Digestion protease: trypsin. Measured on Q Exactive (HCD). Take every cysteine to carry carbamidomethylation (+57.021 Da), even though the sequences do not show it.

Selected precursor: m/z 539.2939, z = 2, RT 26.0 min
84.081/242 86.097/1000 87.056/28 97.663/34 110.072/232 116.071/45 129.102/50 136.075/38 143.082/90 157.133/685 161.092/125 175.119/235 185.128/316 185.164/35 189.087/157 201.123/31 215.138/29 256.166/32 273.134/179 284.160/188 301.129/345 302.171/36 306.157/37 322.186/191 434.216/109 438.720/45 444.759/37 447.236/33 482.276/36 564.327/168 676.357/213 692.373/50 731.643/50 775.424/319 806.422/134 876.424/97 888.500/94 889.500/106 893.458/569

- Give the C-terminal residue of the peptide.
  That is arginine (R).

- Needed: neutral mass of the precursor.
  Taking the proton mass 1.00728 off the m/z and then multiplying by 2 gives 1076.573 Da.

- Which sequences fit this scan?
  ALSNQK(gg)FR (near certain)

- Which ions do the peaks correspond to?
    86.097 immonium L/I
  87.056 immonium N
  157.133 a2
  175.119 y1
  185.128 b2
  201.123 internal LS
  322.186 y2
  438.720 y6-NH3²⁺
  447.236 y6²⁺
  564.327 y3
  692.373 y4
  806.422 y5
  876.424 y6-NH3
  893.458 y6